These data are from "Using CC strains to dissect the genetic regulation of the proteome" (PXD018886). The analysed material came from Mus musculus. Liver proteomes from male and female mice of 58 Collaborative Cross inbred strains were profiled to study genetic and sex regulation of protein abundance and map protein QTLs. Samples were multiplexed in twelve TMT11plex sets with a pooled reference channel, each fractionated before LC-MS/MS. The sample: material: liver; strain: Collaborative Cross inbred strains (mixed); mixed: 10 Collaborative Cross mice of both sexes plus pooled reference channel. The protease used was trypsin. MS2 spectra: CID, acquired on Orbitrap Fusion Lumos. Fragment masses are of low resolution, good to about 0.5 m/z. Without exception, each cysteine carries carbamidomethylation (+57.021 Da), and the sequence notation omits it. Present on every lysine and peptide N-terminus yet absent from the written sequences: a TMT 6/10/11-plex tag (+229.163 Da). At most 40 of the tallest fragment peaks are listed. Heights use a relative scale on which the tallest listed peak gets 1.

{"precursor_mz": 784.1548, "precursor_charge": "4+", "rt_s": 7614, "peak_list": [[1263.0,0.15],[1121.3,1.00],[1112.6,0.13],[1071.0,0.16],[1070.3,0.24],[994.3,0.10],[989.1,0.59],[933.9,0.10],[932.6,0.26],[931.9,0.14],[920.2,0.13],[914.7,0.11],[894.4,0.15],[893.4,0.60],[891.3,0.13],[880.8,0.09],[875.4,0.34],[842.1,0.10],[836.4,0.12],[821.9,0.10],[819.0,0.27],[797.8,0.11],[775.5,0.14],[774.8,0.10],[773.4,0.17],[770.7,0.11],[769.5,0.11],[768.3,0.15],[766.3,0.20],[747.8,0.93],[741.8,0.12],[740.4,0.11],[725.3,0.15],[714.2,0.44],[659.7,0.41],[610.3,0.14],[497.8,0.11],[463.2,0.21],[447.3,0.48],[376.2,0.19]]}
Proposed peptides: {"IHLEFSEDCLYLNIYTPADFSK": 0.90}
Mods: only the fixed ones | Theoretical neutral mass: 3132.5884 Da | Intensity explained: 53% | Bond coverage: 10 of 21 | From protein: Carboxylesterase 1F (Ces1f, Q91WU0) | Location: 108-129 | Species: Mus musculus | Stretches of unproven order: I1-Y11, P17-A18
Fragment matches:
  1121.3 b16++
  893.4 y6
  989.1 b14++
  447.3 y6++
  875.4 b12++
  819.0 b11++
  932.6 b13++
  1070.3 b15++
  463.2 y2
  376.2 y1
  894.4 y6 isotope
  725.3 y4
  610.3 y3
  497.8 y7++
  740.4 y11-H2O++
  821.9 y12-H2O++